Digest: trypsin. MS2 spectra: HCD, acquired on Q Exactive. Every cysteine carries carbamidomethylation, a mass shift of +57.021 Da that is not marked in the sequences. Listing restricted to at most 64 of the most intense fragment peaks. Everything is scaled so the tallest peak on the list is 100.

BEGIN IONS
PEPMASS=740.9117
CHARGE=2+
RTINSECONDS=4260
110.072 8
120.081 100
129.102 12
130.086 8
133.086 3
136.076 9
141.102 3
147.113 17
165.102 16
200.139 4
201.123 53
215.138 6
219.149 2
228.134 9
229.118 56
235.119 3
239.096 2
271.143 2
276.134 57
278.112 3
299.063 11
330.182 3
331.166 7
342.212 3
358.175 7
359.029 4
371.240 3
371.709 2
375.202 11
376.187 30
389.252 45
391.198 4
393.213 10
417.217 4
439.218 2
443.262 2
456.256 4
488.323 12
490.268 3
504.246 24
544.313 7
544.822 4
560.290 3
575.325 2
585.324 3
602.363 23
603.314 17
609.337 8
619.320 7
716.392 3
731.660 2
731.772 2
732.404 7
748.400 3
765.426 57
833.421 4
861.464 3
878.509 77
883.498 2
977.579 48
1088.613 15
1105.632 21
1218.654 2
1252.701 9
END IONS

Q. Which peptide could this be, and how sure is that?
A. DLFQVIYNVK(+114.04)K
Confidence in the match: 0.99

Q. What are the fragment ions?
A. F immonium (120.081); y1-H2O (129.102); y1-NH3 (130.086); Y immonium (136.076); y1 (147.113); int QV-CO (200.139); a2 (201.123); int QV (228.134); b2 (229.118); int FQ (276.134); int YN (278.112); int VK(+114.04) (342.212); b3-H2O (358.175); y2-H2O (371.240); int FQV (375.202); b3 (376.187); y2 (389.252); int IYN (391.198); int NVK(+114.04) (456.256); y3 (488.323); int VIYN (490.268); b4 (504.246); y4 (602.363); b5 (603.314); int YNVK(+114.04) (619.320); b6 (716.392); prec-NH3²⁺ (732.404); y5-NH3 (748.400); y5 (765.426); y6 (878.509); y7 (977.579); y8-NH3 (1088.613); y8 (1105.632); y9 (1252.701)

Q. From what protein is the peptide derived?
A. Disabled homolog 2 (Dab2, P98078), residues 164 to 174.